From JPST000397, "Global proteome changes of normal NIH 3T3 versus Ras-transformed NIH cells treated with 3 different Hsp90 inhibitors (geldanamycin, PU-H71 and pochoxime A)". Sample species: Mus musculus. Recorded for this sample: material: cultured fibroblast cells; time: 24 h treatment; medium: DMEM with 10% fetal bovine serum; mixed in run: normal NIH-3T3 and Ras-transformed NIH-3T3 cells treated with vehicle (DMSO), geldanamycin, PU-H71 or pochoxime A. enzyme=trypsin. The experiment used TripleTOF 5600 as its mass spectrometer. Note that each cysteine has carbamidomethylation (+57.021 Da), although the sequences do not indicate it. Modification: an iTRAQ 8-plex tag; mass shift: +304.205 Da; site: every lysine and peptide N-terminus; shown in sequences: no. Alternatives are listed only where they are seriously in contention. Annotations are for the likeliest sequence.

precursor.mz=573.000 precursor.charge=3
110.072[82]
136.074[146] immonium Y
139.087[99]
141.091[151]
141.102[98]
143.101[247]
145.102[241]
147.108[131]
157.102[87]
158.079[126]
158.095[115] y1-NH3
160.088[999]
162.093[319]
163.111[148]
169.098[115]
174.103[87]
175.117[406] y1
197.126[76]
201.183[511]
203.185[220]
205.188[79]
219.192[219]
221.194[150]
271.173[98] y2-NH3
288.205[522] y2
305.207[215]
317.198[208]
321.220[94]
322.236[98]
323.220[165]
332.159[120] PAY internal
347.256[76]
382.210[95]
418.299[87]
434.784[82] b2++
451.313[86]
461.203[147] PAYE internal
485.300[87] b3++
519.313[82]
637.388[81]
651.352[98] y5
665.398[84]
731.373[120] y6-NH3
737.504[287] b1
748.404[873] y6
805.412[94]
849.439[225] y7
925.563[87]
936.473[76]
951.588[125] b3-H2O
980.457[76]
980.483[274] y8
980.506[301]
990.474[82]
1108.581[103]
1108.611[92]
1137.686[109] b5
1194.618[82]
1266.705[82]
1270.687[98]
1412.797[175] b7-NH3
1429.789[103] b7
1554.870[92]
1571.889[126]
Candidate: KMTPAYEIR
ID confidence: confident, 99%
Theoretical neutral mass: 1715.9854 Da
Share of listed intensity explained: 37%
Source protein: ATP-dependent RNA helicase A (Dhx9, O70133)
Protein positions: 16-24
Taxon: Mus musculus
Residues whose order the peaks leave open: Y6-E7